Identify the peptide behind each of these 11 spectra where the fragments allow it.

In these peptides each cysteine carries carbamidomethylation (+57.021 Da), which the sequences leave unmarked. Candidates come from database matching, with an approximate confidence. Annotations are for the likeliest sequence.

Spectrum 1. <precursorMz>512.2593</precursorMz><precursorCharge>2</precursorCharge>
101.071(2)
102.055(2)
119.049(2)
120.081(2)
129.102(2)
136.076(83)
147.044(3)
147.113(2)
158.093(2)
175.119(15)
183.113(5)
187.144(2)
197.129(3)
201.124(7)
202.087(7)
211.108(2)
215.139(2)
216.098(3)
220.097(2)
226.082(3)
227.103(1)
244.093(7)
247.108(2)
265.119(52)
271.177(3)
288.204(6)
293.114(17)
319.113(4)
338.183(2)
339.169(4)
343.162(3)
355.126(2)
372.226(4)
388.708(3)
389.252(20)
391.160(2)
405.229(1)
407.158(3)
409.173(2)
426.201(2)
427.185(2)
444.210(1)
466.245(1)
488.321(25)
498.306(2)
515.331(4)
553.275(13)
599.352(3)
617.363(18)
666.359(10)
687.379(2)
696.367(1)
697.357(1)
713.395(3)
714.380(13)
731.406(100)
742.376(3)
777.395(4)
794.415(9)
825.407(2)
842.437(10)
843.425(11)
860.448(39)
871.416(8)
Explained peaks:
175.12 → y1
288.20 → y2
389.25 → y3
488.32 → y4
617.36 → y5
731.41 → y6
860.45 → y7
293.11 → b2
407.16 → b3
158.09 → y1-NH3
271.18 → y2-NH3
372.23 → y3-NH3
599.35 → y5-H2O
713.40 → y6-H2O
714.38 → y6-NH3
842.44 → y7-H2O
843.43 → y7-NH3
265.12 → a2
183.11 → internal VT-H2O
187.14 → internal TL-CO
197.13 → internal TL-H2O
201.12 → internal VT
215.14 → internal TL
216.10 → internal EN-CO
226.08 → internal EN-H2O
244.09 → internal EN
343.16 → internal NEV
444.21 → internal NEVT
102.06 → immonium E
136.08 → immonium Y
Best candidate: YENEVTLR - 99%
Mods: none
Molecular formula: C44H70N12O16

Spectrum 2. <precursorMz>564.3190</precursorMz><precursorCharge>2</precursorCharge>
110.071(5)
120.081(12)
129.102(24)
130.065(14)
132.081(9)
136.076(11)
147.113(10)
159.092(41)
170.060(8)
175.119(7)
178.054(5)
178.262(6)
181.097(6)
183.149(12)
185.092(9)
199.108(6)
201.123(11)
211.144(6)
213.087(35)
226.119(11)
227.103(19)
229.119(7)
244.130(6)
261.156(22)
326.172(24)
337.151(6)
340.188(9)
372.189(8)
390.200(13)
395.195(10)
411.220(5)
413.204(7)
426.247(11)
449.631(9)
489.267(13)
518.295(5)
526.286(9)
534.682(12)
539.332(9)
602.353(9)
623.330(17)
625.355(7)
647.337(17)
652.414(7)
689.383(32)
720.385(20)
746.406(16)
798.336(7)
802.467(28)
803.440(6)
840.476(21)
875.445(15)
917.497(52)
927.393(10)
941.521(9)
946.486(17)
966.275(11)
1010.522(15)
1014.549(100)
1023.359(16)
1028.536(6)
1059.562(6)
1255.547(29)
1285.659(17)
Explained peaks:
147.11 → y1
261.16 → y2
390.20 → y3
489.27 → y4
602.35 → y5
689.38 → y6
802.47 → y7
917.50 → y8
1014.55 → y9
211.14 → b2
326.17 → b3
526.29 → b5
129.10 → y1-H2O
244.13 → y2-NH3
372.19 → y3-H2O
183.15 → a2
413.20 → internal PDLS
625.36 → internal PDLSLV
Best candidate: LPDLSLVENK - 99%
Mods: none
Molecular formula: C50H86N12O17

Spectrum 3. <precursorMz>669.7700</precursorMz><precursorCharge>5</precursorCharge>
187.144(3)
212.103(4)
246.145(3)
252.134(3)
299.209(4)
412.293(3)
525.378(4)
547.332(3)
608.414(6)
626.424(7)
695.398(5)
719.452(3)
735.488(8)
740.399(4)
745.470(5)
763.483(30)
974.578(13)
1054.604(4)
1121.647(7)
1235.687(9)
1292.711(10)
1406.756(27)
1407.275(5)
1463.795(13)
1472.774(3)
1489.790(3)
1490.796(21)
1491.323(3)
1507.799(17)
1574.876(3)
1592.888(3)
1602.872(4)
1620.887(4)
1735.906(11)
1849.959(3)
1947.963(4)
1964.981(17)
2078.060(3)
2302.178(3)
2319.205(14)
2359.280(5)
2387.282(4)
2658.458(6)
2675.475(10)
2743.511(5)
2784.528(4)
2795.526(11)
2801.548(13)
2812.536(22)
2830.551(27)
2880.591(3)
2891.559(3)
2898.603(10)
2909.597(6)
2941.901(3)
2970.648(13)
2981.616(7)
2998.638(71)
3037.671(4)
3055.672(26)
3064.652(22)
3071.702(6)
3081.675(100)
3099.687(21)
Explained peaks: no ion series assigned
Best candidate: unknown

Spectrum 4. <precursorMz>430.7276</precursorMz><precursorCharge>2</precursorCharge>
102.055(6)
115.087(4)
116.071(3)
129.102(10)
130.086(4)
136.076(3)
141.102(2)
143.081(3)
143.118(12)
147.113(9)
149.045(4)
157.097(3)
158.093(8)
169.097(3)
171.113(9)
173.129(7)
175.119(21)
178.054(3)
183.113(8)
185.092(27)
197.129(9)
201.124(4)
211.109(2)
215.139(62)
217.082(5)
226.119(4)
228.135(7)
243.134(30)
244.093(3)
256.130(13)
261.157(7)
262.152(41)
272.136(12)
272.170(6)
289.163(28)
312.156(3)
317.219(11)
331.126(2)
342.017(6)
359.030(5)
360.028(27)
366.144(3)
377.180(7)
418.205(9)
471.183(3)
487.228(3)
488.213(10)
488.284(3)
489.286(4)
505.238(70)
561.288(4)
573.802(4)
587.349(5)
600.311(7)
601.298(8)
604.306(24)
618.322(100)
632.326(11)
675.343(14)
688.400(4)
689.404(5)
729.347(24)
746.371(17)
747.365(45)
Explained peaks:
175.12 → y1
289.16 → y2
418.21 → y3
505.24 → y4
618.32 → y5
747.37 → y6
243.13 → b2
158.09 → y1-NH3
272.14 → y2-NH3
487.23 → y4-H2O
488.21 → y4-NH3
600.31 → y5-H2O
601.30 → y5-NH3
729.35 → y6-H2O
215.14 → a2
173.13 → internal LS-CO
183.11 → internal LS-H2O
201.12 → internal LS
217.08 → internal SE
244.09 → internal EN
331.13 → internal SEN
102.06 → immonium E
Best candidate: LELSENR - 98%
Mods: none
Molecular formula: C35H61N11O14

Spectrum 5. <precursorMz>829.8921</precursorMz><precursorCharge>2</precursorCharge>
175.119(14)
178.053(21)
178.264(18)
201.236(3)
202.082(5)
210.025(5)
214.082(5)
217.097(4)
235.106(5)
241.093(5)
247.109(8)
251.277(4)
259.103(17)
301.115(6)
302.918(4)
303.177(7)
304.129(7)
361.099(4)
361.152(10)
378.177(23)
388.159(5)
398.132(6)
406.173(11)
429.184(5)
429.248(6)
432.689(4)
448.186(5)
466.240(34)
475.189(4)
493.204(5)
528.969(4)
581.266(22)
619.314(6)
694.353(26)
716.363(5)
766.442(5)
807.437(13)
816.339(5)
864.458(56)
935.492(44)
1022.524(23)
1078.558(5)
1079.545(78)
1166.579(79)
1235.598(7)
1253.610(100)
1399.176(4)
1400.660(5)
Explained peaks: no ion series assigned
Best candidate: no peptide assigned

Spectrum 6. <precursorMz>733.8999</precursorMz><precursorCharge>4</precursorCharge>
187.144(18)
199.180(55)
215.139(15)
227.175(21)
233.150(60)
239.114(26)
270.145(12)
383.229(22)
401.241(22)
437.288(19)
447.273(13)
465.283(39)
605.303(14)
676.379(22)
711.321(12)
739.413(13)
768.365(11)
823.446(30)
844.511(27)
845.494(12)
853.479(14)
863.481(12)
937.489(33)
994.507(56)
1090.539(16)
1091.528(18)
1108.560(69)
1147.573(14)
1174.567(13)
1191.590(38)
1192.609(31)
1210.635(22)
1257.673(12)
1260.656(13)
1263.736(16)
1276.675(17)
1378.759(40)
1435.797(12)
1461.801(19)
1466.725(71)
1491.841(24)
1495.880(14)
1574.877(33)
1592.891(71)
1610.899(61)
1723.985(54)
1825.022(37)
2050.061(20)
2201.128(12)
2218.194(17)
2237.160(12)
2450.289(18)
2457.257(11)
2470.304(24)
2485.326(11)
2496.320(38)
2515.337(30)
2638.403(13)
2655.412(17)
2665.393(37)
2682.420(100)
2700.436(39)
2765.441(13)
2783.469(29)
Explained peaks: no ion series assigned
Best candidate: unidentified

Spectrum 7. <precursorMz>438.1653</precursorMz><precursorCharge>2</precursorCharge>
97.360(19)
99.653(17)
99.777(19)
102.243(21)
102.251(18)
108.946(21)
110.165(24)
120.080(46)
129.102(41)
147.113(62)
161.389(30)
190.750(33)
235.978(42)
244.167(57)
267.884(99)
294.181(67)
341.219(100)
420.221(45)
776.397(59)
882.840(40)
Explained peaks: no ion series assigned
Best candidate: not identified

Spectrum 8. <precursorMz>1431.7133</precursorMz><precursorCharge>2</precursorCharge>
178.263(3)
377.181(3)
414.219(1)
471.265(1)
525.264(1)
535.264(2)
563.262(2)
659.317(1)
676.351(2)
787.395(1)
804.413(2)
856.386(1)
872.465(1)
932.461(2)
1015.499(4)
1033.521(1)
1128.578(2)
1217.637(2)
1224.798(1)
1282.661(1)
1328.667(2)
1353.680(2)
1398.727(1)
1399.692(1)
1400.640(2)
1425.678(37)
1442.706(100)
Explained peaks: no ion series assigned
Best candidate: no confident match

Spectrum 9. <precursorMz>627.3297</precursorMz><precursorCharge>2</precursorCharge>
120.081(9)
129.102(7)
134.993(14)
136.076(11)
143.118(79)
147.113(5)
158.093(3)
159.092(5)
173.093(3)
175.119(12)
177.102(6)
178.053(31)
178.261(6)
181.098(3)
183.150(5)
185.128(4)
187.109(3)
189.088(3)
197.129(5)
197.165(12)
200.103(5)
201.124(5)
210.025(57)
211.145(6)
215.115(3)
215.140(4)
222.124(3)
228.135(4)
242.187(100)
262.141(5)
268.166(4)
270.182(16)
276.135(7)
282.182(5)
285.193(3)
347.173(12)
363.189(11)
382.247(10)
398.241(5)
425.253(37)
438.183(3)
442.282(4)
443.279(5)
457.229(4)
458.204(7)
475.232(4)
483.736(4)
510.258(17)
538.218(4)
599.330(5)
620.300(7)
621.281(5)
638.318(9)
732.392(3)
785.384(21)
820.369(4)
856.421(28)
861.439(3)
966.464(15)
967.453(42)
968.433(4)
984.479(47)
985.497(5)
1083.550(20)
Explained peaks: no ion series assigned
Best candidate: no confident match

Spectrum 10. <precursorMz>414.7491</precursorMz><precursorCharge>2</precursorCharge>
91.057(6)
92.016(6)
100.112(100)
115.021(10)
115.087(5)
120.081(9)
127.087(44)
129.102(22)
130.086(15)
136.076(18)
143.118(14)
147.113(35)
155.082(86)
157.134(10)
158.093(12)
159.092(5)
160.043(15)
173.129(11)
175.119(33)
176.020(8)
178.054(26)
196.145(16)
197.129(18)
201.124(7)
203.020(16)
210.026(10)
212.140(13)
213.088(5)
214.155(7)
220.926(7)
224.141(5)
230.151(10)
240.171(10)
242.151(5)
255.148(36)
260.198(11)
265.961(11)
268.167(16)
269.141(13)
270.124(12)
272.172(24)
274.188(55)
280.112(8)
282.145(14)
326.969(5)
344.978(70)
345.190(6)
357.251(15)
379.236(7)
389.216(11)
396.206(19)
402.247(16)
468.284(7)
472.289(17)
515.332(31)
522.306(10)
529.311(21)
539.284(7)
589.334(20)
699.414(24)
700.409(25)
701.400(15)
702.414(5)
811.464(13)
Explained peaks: no ion series assigned
Best candidate: unidentified

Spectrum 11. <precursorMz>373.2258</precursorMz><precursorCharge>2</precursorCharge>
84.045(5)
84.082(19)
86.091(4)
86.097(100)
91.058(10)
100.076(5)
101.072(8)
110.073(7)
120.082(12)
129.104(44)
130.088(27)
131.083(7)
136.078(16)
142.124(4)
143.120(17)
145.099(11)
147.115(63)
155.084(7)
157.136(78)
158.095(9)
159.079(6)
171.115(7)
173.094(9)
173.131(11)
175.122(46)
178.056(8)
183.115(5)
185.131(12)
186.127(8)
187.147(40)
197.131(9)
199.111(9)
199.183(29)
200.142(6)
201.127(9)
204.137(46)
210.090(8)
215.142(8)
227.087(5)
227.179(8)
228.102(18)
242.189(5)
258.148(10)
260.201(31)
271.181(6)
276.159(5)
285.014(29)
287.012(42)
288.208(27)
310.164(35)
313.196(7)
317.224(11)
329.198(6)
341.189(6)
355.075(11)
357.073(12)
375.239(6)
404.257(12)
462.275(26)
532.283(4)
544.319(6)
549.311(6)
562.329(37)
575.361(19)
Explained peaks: no ion series assigned
Best candidate: no confident match

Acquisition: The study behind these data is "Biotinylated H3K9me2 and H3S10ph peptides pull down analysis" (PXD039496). Species sampled: Mus musculus. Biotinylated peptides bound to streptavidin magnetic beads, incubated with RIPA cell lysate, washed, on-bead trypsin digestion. For digestion, trypsin was used. Instrument = Orbitrap Fusion Lumos. Fragments with a clear isotope pattern were recalculated as singly charged ions.